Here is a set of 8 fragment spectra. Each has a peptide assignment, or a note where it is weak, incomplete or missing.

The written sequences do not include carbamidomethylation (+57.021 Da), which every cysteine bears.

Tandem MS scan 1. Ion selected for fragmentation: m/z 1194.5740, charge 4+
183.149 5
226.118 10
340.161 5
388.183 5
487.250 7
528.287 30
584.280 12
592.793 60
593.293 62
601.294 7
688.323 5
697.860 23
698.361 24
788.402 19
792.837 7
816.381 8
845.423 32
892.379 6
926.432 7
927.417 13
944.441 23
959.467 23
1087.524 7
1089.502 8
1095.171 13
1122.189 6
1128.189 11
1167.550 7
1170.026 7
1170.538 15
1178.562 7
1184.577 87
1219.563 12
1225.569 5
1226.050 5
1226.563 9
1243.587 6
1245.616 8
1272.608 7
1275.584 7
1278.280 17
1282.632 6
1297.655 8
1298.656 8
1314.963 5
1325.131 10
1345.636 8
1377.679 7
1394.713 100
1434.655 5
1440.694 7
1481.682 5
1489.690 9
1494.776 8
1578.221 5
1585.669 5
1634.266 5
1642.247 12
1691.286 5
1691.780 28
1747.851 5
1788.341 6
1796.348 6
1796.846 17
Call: no peptide assigned

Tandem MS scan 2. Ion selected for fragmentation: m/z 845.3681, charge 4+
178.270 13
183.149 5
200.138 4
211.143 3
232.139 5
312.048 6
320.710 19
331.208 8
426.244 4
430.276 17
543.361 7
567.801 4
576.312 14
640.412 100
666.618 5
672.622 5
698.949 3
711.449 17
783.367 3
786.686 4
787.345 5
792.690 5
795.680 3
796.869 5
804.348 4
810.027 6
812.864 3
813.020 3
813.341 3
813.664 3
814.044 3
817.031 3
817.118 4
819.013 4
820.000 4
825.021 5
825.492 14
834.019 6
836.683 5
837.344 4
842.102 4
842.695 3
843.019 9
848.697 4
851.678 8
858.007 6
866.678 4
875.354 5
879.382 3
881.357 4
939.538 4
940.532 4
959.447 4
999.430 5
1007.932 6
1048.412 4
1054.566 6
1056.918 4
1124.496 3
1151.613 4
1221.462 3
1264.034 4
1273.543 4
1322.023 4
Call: no reliable match

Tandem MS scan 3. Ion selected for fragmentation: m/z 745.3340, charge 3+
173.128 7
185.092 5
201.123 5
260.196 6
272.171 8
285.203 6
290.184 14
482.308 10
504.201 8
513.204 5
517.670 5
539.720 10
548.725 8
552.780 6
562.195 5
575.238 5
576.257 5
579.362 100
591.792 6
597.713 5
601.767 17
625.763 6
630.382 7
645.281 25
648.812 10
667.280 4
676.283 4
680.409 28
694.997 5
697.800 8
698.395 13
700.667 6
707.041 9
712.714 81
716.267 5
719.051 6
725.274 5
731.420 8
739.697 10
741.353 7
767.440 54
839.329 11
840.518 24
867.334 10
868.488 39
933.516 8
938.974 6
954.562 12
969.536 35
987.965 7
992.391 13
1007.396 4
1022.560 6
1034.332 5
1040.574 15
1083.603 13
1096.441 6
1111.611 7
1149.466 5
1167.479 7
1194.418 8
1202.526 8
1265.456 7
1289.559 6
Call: S(ph)SSSRNS(ph)VSAAATTSTPPLPR, long shot; alternatively S(ph)S(ph)SSRNSVSAAATTSTPPLPR, long shot; alternatively SS(ph)SSRNS(ph)VSAAATTSTPPLPR, long shot; alternatively S(ph)SSS(ph)RNSVSAAATTSTPPLPR, long shot
The fragments leave the site open.
Peaks accounted for for the leading candidate: 579.362 [y5]; 767.440 [y7]; 868.488 [y8]; 969.536 [y9]; 680.409 [y6]; 1040.574 [y10]; 290.184 [y5²⁺]; 482.308 [y4]; 867.334 [b8-H3PO4]; 272.171 [y2]; 548.725 [b11-H3PO4²⁺]; 1194.418 [b11]; 1265.456 [b12]; 1167.479 [b12-H3PO4]; 1111.611 [y11]; 1096.441 [b11-H3PO4]; 1022.560 [y10-H2O]; 597.713 [b11²⁺]; 513.204 [b10-H3PO4²⁺]; 725.274 [b14-H2O²⁺]; 562.195 [b10²⁺]; 517.670 [b9-H2O²⁺]; 1034.332 [b9-H2O]

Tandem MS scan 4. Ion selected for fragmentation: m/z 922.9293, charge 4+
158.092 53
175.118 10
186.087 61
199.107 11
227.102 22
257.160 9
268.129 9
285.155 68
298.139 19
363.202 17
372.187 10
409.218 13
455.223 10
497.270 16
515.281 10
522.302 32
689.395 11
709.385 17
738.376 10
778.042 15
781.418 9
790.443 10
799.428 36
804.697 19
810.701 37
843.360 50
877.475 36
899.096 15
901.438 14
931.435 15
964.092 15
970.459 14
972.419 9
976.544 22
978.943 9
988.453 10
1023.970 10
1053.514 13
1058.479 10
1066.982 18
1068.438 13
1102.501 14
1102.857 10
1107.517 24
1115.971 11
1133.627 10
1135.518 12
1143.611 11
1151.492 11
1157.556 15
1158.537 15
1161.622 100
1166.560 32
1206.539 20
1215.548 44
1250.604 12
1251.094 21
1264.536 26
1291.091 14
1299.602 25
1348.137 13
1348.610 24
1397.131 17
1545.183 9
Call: NAVSTKPTPPPAPEASAESGLS(ph)SKVHS(ph)YTDLAYR, toss-up; alternatively NAVSTKPTPPPAPEASAESGLSS(ph)KVHS(ph)YTDLAYR, long shot; alternatively NAVSTKPTPPPAPEASAES(ph)GLSSKVHS(ph)YTDLAYR, long shot
The fragments leave the site open.
Peaks accounted for for the leading candidate: 1161.622 [b12]; 285.155 [b3]; 186.087 [b2]; 158.092 [a2]; 843.360 [y22³⁺]; 1215.548 [y22-H3PO4²⁺]; 799.428 [b8]; 522.302 [y4]; 1264.536 [y22²⁺]; 1299.602 [y24-H3PO4²⁺]; 1107.517 [y9-H3PO4]; 227.102 [int(PE)]; 298.139 [int(APE)]; 1066.982 [y19-H3PO4²⁺]; 363.202 [int(PPPA)]; 497.270 [b10²⁺]; 964.092 [y26³⁺]; 1102.501 [y20-H3PO4²⁺]; 901.438 [y7]; 970.459 [y8-H3PO4]; 409.218 [y3]; 1068.438 [y8]; 1135.518 [y31³⁺]; 1151.492 [y20²⁺]; 1143.611 [b12-H2O]; 199.107 [int(PT)]; 1115.971 [y19²⁺]; 1133.627 [a12]; 738.376 [y6]; 175.118 [y1]; 455.223 [b5-H2O]; 372.187 [b4]; 268.129 [b3-NH3]; 781.418 [b8-H2O]; 257.160 [a3]; 972.419 [y16²⁺]

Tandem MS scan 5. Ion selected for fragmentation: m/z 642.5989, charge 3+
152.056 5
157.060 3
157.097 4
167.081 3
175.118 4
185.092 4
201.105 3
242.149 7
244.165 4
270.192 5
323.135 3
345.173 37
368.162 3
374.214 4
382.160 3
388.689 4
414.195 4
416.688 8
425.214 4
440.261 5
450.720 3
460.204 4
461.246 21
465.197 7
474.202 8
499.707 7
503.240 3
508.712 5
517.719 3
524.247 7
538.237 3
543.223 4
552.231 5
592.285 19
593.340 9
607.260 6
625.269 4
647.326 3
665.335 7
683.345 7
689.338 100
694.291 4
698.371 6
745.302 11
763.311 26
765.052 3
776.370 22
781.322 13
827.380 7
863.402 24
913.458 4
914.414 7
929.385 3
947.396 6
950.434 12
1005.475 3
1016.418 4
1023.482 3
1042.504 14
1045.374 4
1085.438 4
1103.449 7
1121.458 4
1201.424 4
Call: RLS(ph)TSSS(ph)PSSSPMSAQR, toss-up; alternatively RLS(ph)TSS(ph)SPSSSPMSAQR, long shot; alternatively RLS(ph)TS(ph)SSPSSSPMSAQR, long shot
The fragments leave the site open.
Peaks accounted for for the leading candidate: 689.338 [y6]; 345.173 [y6²⁺]; 863.402 [y8]; 776.370 [y7]; 461.246 [y4]; 592.285 [y5]; 781.322 [b7-H3PO4]; 950.434 [y9]; 745.302 [y14²⁺]; 524.247 [y10²⁺]; 607.260 [b5-H2O]; 270.192 [b2]; 440.261 [b4-H3PO4]; 185.092 [int(PS)]; 625.269 [b5]; 157.097 [int(PS-CO)]; 694.291 [b6-H2O]; 374.214 [y3]; 1045.374 [b9-H2O]; 175.118 [y1]; 388.689 [y7²⁺]; 538.237 [b4]; 167.081 [int(PS-H2O)]

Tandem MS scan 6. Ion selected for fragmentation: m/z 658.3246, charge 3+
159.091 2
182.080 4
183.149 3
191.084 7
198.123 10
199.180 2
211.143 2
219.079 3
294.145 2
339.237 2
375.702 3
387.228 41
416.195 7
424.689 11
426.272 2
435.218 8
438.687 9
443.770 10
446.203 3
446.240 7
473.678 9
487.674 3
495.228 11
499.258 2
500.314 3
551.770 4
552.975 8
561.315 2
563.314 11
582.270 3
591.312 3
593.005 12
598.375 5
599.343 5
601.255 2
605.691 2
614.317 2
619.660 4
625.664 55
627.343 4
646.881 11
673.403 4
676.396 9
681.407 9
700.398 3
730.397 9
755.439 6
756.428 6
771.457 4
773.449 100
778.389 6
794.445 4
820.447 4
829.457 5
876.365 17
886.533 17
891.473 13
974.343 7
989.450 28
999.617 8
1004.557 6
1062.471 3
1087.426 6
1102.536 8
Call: SMS(ph)KPS(ph)PVLLPLKSNSK, likely; alternatively S(ph)MSKPS(ph)PVLLPLKSNSK, long shot
The fragments leave the site open.
Peaks accounted for for the leading candidate: 773.449 [y7]; 625.664 [precursor-H3PO4³⁺]; 387.228 [y7²⁺]; 989.450 [b9-H3PO4]; 876.365 [b8-H3PO4]; 886.533 [y8]; 495.228 [b9-H3PO4²⁺]; 563.314 [y5]; 443.770 [y8²⁺]; 730.397 [y13²⁺]; 676.396 [y6]; 438.687 [b8-H3PO4²⁺]; 681.407 [y13-H3PO4²⁺]; 435.218 [y4]; 1102.536 [b10-H3PO4]; 999.617 [y9]; 416.195 [b4-H3PO4]; 974.343 [b8]; 191.084 [a2]; 756.428 [y7-NH3]; 755.439 [y7-H2O]; 1087.426 [b9]; 598.375 [y11²⁺]; 551.770 [b10-H3PO4²⁺]; 627.343 [int(PLKSNS)]; 794.445 [y14²⁺]; 500.314 [y9²⁺]; 183.149 [int(LP-CO)]; 219.079 [b2]; 487.674 [b8²⁺]; 339.237 [int(PLK)]; 426.272 [int(PLKS)]; 211.143 [int(LP)]

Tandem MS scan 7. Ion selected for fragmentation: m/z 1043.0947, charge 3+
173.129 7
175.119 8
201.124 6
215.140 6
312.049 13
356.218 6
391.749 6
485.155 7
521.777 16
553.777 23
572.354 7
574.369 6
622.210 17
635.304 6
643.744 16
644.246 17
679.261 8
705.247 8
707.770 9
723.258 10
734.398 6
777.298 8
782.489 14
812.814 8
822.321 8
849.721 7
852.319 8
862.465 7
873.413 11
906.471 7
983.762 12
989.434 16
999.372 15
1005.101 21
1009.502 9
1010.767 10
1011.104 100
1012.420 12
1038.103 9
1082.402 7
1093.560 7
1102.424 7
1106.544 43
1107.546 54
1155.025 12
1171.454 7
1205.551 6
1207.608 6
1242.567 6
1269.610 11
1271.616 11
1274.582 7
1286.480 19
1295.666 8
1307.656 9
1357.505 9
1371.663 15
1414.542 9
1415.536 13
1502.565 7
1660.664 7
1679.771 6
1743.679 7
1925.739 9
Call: (ac)-S(ph)DEEHTFETADAGSSATYPM(ox)QCSALRK, near certain
Bond coverage: 6 of 26
Peaks accounted for: 1107.546 [y9 13C]; 1106.544 [y9]; 553.777 [y9²⁺]; 1286.480 [b11-H3PO4]; 644.246 [b11-H3PO4²⁺ 13C]; 622.210 [b5-H3PO4]; 643.744 [b11-H3PO4²⁺]; 521.777 [y9-CH4SO²⁺]; 999.372 [b8-H3PO4]; 1415.536 [b13-H3PO4 13C]; 1269.610 [y10]; 723.258 [b6-H3PO4]; 1009.502 [y8]; 707.770 [b13-H3PO4²⁺]; 1357.505 [b12-H3PO4]; 1414.542 [b13-H3PO4]; 679.261 [b12-H3PO4²⁺]; 1171.454 [b10-H3PO4]; 862.465 [y7]; 485.155 [b4-H3PO4]; 734.398 [y6]; 635.304 [y10²⁺]; 574.369 [y5]

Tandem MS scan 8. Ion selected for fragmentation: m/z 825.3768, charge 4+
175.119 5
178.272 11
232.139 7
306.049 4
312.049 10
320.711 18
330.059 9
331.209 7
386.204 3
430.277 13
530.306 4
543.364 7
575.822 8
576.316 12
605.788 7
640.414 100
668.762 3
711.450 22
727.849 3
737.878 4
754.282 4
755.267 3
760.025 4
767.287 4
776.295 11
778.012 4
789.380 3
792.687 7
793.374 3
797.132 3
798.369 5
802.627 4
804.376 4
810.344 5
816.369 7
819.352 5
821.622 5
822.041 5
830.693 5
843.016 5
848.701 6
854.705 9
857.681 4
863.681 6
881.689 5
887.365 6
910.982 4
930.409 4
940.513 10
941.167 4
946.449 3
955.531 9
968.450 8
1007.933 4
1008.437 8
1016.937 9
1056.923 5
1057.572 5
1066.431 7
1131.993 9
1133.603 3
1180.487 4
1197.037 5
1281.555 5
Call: unidentified

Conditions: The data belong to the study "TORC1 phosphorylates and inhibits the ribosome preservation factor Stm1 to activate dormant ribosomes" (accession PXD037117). The study covers Saccharomyces cerevisiae and Homo sapiens. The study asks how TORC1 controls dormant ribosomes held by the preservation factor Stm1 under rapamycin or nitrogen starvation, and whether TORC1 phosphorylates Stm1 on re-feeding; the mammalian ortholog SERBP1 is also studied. Instrument used: Orbitrap Fusion Lumos.